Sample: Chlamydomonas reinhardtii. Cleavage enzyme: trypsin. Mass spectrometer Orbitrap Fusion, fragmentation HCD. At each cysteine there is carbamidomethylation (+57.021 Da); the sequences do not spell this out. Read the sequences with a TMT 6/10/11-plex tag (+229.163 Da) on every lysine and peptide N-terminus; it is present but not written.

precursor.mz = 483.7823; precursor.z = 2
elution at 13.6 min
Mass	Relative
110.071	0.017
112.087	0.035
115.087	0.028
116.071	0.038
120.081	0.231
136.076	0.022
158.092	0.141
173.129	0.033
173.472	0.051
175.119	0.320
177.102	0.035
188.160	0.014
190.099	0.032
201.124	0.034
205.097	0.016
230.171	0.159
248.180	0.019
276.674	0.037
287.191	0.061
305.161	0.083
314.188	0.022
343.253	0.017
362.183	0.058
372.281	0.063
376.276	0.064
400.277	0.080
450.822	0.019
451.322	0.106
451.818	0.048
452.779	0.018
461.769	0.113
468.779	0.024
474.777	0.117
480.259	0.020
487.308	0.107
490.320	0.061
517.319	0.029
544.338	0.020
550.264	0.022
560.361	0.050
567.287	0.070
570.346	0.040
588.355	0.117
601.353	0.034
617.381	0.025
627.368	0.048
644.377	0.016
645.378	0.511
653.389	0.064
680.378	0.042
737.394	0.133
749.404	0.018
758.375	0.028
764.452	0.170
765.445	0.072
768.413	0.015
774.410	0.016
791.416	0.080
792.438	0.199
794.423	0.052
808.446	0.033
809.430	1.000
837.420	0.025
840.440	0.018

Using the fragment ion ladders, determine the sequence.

Converting the precursor at m/z 483.7823 (2+) to neutral mass gives 965.550 Da.

The y ions, taken from the C-terminus, build up from water plus a proton (19.018):
y1 175.119: +156.101 = R
y 480.259: +305.140 = a gap of unknown composition
y 567.287: +87.028 = S
y 680.378: +113.091 = L/I
From the last y ion to the intact peptide (MH+): 286.18 = G with the terminal +229.16

Beginning at a proton (1.007), read the b ions from the N-terminus:
b1 287.191: +286.184 = G with the terminal +229.16
b2 400.277: +113.086 = L/I
b3 487.308: +87.031 = S
b4 588.355: +101.047 = T
b5 645.378: +57.023 = G
b6 792.438: +147.060 = F
Delta mass, final b ion to full peptide (MH+ minus water): 156.11 = R

The match is the peptide GISTGFR. Its calculated mass is 965.550 Da. Caveat: nothing in these steps tells L from I.

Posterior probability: 0.99
Peaks accounted for:
175.119 y1
480.259 y4
567.287 y5
680.378 y6
287.191 b1
400.277 b2
487.308 b3
588.355 b4
645.378 b5
792.438 b6
158.092 y1-17
305.161 y2-17
362.183 y3-17
550.264 y5-17
570.346 b4-18
627.368 b5-18
372.281 a2
560.361 a4
617.381 a5
764.452 a6
474.777 precursor-18^2+
173.129 internal IS-28
177.102 internal GF-28
201.124 internal IS
205.097 internal GF
112.087 R-17 immonium
120.081 F immonium
230.171 intact tag